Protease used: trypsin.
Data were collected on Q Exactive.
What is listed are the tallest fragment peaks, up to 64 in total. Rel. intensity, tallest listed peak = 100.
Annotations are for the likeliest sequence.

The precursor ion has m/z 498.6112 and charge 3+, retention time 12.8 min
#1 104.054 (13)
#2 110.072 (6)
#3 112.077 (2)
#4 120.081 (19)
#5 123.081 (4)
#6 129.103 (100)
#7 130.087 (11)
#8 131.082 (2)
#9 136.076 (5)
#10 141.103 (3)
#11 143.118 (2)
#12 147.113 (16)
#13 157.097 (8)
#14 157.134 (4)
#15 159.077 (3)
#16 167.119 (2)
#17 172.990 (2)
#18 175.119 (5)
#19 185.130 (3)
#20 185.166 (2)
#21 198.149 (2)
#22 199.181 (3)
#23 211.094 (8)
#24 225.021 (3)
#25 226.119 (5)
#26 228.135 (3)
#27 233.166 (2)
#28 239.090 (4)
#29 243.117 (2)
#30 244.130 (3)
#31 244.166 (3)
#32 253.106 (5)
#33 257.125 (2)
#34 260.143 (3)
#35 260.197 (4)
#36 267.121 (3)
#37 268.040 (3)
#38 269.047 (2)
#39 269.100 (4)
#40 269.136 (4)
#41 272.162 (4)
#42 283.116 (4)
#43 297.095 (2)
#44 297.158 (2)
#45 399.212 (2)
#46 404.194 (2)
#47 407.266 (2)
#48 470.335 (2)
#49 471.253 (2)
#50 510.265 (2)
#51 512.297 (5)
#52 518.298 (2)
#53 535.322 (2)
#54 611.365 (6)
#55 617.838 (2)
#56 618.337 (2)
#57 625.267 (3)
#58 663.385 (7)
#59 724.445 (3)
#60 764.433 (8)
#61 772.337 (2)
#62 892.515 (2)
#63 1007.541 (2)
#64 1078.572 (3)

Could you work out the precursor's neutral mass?
The neutral mass is 1492.812 Da, from (m/z − 1.00728) × 3.

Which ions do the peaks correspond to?
104.054  imm. M
120.081  imm. F
129.103  y1-H2O
130.087  y1-NH3
147.113  y1
228.135  int. GVA
243.117  b2-NH3
257.125  int. GAQ
260.143  b2
260.197  y2
399.212  b4-NH3
404.194  int. GAQF
407.266  y3
471.253  b10-H2O^2+
518.298  y4-NH3
535.322  y4
617.838  y12^2+
618.337  y12^2+ isotope
663.385  y6
764.433  y7
892.515  y8
1007.541  y9
1078.572  y10

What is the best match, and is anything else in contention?
MKGVADKTGAQFIK - 0.99

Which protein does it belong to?
Small ribosomal subunit protein bS6 (rpsF, A0A0K2G8Z5), residues 26 to 39.

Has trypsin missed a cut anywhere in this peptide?
Yes, 2; the enzyme did not cut after K2 and K7.